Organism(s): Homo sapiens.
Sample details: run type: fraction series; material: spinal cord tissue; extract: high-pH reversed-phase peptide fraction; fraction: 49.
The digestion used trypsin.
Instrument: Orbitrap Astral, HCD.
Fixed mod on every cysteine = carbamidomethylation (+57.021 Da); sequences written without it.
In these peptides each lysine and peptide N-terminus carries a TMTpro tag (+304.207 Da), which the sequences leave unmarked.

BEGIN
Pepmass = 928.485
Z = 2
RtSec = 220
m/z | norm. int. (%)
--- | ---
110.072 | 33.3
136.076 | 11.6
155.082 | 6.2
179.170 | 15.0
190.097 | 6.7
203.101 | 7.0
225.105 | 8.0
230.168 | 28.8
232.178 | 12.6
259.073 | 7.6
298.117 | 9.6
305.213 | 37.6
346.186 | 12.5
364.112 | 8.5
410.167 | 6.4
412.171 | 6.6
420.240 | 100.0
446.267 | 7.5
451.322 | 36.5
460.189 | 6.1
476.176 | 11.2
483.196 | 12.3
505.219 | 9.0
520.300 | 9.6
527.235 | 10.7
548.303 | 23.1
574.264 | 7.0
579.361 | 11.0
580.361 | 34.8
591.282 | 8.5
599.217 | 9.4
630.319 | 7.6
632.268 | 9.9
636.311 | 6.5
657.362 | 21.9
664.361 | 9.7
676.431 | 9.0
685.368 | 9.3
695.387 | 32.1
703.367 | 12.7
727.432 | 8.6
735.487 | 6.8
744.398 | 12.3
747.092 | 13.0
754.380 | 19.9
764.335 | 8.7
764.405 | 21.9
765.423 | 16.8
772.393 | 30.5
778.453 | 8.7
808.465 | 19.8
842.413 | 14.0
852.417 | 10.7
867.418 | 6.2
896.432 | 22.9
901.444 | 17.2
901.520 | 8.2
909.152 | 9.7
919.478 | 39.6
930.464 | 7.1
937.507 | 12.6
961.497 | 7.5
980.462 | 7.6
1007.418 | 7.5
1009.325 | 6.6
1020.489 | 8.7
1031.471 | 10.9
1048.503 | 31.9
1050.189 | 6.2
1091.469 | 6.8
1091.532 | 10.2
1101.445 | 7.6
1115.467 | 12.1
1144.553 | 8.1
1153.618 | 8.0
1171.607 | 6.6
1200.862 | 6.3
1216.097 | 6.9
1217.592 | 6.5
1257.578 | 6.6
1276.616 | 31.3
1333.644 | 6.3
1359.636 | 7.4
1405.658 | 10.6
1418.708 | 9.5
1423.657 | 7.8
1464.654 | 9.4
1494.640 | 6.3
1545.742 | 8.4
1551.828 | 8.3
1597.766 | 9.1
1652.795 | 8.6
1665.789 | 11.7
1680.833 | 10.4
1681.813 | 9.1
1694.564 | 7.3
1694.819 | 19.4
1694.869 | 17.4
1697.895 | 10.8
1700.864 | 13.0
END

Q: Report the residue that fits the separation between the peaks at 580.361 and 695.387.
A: The peaks are 115.026 apart, matching aspartate (D) with residue mass 115.027.

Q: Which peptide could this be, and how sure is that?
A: DQHSFELDEK (very strong, 99%)

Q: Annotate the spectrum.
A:
451.322  y1
580.361  y2
695.387  y3
808.465  y4
937.507  y5
1171.607  y7
420.240  b1
548.303  b2
685.368  b3
772.393  b4
1048.503  b6
1276.616  b8
1405.658  b9
1153.618  y7-H2O
1418.708  y9-H2O
754.380  b4-H2O
901.444  b5-H2O
1031.471  b6-NH3
1144.553  b7-NH3
520.300  a2
657.362  a3
744.398  a4
919.478  precursor-H2O²⁺
110.072  imm H
305.213  tag ion

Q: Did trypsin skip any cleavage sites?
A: It has none.

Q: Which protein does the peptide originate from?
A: Atlastin-3 (ATL3, Q6DD88), residues 35 to 44.

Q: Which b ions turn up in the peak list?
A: b1, b2, b3, b4, b6, b8 and b9.